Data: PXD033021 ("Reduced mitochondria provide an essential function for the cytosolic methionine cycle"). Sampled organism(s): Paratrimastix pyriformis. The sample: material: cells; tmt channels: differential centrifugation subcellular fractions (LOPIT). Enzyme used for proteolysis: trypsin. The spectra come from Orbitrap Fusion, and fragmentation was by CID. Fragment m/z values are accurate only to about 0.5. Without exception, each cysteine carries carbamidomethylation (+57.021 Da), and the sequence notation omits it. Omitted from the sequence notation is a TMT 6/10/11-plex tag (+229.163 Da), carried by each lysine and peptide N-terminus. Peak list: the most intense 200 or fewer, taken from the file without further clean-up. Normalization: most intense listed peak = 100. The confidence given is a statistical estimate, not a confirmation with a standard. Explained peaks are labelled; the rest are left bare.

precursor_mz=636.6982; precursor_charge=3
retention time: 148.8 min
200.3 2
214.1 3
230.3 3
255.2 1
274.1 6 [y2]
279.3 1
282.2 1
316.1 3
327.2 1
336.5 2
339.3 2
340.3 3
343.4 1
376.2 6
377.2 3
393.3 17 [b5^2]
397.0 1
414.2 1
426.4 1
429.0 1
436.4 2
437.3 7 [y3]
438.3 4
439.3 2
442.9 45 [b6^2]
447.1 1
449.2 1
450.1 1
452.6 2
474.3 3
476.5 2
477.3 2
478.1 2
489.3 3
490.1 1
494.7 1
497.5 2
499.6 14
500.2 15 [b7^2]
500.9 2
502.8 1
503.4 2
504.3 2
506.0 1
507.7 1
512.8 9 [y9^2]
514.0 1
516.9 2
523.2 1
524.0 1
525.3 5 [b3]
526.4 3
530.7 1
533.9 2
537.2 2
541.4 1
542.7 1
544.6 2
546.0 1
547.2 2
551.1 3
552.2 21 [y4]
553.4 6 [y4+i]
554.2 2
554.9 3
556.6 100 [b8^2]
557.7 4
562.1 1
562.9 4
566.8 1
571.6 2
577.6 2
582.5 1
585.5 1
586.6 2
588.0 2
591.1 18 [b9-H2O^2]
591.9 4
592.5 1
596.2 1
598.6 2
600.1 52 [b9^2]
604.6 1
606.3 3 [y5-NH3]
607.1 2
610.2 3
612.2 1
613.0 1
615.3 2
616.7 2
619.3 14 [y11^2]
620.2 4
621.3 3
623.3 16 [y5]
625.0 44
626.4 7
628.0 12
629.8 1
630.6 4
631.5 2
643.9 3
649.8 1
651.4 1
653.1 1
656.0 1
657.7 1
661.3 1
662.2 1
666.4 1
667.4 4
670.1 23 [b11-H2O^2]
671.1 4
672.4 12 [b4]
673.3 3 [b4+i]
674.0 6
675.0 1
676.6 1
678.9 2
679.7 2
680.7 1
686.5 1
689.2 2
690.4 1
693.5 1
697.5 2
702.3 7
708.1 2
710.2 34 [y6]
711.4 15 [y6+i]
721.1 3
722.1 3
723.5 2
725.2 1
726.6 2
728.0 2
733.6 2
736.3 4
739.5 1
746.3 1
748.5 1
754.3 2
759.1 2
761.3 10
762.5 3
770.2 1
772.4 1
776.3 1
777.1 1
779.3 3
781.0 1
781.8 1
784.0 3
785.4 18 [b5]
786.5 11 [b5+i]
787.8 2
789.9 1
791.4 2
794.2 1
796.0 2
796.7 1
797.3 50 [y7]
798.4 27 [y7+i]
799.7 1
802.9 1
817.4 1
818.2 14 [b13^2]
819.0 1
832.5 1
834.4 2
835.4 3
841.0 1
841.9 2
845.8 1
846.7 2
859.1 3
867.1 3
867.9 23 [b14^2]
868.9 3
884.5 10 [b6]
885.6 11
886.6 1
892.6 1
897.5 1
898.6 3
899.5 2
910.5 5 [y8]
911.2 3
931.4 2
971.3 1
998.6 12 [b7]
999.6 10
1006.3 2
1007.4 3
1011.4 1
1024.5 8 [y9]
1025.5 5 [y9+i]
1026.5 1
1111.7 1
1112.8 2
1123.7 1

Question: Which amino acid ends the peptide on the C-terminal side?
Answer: R, that is, arginine.

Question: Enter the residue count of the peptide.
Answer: 15 residues in total.

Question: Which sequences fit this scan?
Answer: PVVFLVNLSSADYVR, very high

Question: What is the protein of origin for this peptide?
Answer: Obg-like ATPase 1 (PAPYR_10130, A0ABQ8U9G6), residues 240 to 254.

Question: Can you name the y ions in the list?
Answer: y2, y3, y4, y5, y6, y7, y8, y9 and y11.

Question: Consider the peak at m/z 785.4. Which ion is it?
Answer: The peak at m/z 785.4 is b5: the first 5 residues (PVVFL), charge 1+.